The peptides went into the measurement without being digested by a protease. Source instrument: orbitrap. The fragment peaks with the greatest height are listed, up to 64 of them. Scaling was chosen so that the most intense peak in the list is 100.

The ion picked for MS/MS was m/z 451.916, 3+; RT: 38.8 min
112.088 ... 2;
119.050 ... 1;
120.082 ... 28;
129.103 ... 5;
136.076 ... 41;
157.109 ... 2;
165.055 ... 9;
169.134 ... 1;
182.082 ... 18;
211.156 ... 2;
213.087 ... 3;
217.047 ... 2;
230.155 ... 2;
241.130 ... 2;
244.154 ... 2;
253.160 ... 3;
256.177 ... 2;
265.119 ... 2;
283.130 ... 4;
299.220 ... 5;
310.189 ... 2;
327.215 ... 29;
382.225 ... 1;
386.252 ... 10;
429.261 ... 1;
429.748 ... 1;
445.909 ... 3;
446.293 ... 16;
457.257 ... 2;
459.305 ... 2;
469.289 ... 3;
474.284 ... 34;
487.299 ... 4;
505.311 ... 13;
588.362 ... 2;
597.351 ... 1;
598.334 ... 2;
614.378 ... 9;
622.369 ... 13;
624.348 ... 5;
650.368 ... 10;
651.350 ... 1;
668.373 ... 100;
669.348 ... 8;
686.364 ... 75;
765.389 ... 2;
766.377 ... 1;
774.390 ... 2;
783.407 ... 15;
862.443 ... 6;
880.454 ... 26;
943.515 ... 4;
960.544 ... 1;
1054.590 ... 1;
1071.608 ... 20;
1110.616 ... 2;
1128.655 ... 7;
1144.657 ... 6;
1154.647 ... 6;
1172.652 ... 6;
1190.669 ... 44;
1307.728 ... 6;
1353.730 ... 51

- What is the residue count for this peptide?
  11 residues.

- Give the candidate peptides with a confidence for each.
  RVAFPDTRKTY [confident]

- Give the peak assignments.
  y(1) 182.082
y(2) 283.130
y(5) 668.373
y(6) 783.407
y(7) 880.454
b(2) 256.177
b(3) 327.215
b(4) 474.284
b(6) 686.364
b(8) 943.515
b(9) 1071.608
b(10) 1172.652
y(2)-H2O 265.119
y(5)-H2O 650.368
y(5)-NH3 651.350
y(6)-H2O 765.389
y(6)-NH3 766.377
y(7)-H2O 862.443
b(3)-NH3 310.189
b(4)-NH3 457.257
b(9)-NH3 1054.590
b(10)-H2O 1154.647
a(3) 299.220
a(10) 1144.657
prec-H2O³⁺ 445.909
prec 1353.730
internal PD 213.087
internal TRK 386.252
internal TRKT 487.299
internal PDTRK 598.334
R-NH3 immonium 112.088
F immonium 120.082
Y immonium 136.076

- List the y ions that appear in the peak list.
  y1, y2, y5, y6 and y7.

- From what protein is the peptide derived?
  Alpha/beta hydrolase domain-containing protein 17C (ABHD17C, Q6PCB6), residues 240 to 250.